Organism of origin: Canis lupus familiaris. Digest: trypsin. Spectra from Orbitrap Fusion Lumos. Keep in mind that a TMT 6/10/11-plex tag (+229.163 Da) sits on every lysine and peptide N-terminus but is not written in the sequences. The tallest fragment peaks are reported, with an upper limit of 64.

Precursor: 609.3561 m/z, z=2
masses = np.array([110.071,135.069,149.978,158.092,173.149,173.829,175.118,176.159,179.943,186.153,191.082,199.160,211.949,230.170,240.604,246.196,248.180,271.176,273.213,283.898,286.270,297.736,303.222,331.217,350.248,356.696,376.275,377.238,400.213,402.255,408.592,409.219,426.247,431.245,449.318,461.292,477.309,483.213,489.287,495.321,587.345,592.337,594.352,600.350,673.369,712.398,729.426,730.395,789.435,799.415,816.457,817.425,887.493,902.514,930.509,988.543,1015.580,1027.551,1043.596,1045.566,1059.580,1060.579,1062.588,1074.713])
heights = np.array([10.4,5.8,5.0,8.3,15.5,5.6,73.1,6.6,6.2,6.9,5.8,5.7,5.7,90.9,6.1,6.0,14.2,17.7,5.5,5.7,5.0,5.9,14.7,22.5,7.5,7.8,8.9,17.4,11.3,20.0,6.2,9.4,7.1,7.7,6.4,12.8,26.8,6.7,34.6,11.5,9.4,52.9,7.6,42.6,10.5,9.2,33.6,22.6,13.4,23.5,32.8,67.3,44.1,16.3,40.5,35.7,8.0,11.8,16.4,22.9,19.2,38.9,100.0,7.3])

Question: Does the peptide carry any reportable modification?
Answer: No, nothing to report.

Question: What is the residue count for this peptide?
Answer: It contains 10 residues.

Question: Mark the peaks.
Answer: y(1)-NH3+ = 158.092, y(1)+ = 175.118, tag ion = 230.170, y(2)-NH3+ = 271.176, a(1)+ = 303.222, b(1)+ = 331.217, b(2)+ = 402.255, a(3)+ = 461.292, b(3)+ = 489.287, precursor-H2O++ = 600.350, b(5)+ = 673.369, y(7)-NH3+ = 712.398, y(7)+ = 729.426, b(6)+ = 730.395, a(7)+ = 789.435, b(7)-H2O+ = 799.415, y(8)+ = 816.457, b(7)+ = 817.425, y(9)+ = 887.493, a(8)+ = 902.514, b(8)+ = 930.509, b(9)+ = 1043.596

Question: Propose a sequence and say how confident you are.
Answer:
- TASPSGSLLR, probability 0.99

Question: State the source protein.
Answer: Nuclear factor NF-kappa-B p100 subunit (NFKB2, A0A8P0SF42), residues 810 to 819.

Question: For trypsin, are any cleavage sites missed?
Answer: Zero.

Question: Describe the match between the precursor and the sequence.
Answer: m/z calculated: 609.3562. Resulting error: -0.2 ppm.

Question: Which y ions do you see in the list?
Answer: y1, y7, y8 and y9.